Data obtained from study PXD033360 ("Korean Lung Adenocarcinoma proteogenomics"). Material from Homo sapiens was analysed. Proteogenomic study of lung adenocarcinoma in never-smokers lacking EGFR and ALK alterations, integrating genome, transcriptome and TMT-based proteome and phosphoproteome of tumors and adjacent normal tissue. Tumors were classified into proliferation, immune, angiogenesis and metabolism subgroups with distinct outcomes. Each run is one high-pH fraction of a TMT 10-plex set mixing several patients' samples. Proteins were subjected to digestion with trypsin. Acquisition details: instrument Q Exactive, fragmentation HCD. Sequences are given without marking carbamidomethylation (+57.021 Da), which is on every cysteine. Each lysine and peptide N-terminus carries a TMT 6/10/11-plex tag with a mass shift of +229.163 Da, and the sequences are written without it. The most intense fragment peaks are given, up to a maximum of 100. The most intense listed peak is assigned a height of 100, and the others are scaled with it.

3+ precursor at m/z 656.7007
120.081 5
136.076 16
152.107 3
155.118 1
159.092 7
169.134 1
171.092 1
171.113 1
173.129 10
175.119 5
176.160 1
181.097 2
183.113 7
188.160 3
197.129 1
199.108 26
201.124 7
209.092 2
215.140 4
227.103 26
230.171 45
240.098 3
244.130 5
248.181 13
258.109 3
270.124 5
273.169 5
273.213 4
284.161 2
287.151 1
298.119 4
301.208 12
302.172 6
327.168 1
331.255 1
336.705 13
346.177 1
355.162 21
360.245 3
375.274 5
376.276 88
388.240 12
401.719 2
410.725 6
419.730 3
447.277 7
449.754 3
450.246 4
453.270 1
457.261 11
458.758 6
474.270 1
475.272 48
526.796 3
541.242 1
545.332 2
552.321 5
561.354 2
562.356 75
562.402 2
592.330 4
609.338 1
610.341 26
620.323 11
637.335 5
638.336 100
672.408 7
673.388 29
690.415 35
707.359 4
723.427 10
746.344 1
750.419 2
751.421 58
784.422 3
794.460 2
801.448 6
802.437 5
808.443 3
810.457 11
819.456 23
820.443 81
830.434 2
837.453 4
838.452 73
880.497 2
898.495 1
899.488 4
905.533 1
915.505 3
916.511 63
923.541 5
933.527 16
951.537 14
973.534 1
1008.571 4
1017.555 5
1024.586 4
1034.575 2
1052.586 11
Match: ASSYLSLTPEQWK
Reliability: 0.99
Explained intensity: 89%
Bond coverage: 12 of 12
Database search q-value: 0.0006
Precursor neutral mass: 1967.080 Da
Cleavage: one end was not made by the enzyme
Annotated peaks:
| m/z | ion |
|---|---|
| 136.076 | imm Y |
| 159.092 | imm W |
| 171.113 | TP-CO internal |
| 173.129 | LS-CO internal |
| 181.097 | TP-H2O internal |
| 183.113 | LS-H2O internal |
| 197.129 | LT-H2O internal |
| 199.108 | TP internal |
| 201.124 | LS internal |
| 209.092 | PE-H2O internal |
| 215.140 | LT internal |
| 227.103 | PE internal |
| 230.171 | whole tag |
| 240.098 | EQ-H2O internal |
| 258.109 | EQ internal |
| 273.169 | y2-NH3++ |
| 273.213 | a1 |
| 284.161 | SLT-H2O internal |
| 301.208 | b1 |
| 302.172 | SLT internal |
| 355.162 | PEQ internal |
| 360.245 | a2 |
| 376.276 | y1 |
| 388.240 | b2 |
| 401.719 | y4-NH3++ |
| 447.277 | a3 |
| 449.754 | y5-H2O++ |
| 450.246 | y5-NH3++ |
| 457.261 | b3-H2O |
| 458.758 | y5++ |
| 475.272 | b3 |
| 541.242 | PEQW internal |
| 545.332 | y2-NH3 |
| 562.356 | y2 |
| 609.338 | y8++ |
| 610.341 | a4 |
| 620.323 | b4-H2O |
| 638.336 | b4 |
| 672.408 | y3-H2O |
| 673.388 | y3-NH3 |
| 690.415 | y3 |
| 723.427 | a5 |
| 751.421 | b5 |
| 801.448 | y4-H2O |
| 802.437 | y4-NH3 |
| 810.457 | a6 |
| 819.456 | y4 |
| 820.443 | b6-H2O |
| 838.452 | b6 |
| 898.495 | y5-H2O |
| 899.488 | y5-NH3 |
| 916.511 | y5 |
| 923.541 | a7 |
| 933.527 | b7-H2O |
| 951.537 | b7 |
| 1017.555 | y6 |
| 1024.586 | a8 |
| 1034.575 | b8-H2O |
| 1052.586 | b8 |